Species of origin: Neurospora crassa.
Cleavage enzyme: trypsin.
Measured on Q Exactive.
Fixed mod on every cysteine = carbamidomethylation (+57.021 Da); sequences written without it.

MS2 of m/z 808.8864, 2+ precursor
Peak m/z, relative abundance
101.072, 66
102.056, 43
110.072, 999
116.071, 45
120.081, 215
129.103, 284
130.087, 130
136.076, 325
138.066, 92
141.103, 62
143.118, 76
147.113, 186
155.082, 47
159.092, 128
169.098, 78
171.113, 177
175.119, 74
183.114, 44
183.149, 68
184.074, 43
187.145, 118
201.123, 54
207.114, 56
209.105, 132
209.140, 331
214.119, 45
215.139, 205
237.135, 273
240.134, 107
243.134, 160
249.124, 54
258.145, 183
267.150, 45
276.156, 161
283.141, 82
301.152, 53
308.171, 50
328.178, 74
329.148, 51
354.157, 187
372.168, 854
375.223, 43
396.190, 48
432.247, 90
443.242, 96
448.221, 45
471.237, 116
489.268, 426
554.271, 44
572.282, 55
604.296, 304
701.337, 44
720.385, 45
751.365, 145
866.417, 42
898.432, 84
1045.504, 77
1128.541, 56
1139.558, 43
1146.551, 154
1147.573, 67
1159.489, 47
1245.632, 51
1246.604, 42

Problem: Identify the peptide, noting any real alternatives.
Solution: YAHVTFFFN[+0.9840]GGVEK (prob. 0.99)

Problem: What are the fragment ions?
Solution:
102.056	imm(E)
110.072	imm(H)
120.081	imm(F)
129.103	y1-H2O
130.087	y1-NH3
136.076	imm(Y)
147.113	y1
183.114	int. VT-H2O
201.123	int. VT
207.114	a2
209.105	int. AH
209.140	int. HV-CO
214.119	int. GGV
237.135	int. HV
249.124	int. TF
258.145	y2-H2O
276.156	y2
308.171	int. AHV
329.148	int. N[+0.9840]GGV
354.157	b3-H2O
372.168	b3
375.223	y3
396.190	int. TFF
432.247	y4
443.242	a4
471.237	b4
489.268	y5
554.271	b5-H2O
572.282	b5
604.296	y6
701.337	b6-H2O
751.365	y7
866.417	b7
898.432	y8
1045.504	y9
1128.541	y10-H2O
1146.551	y10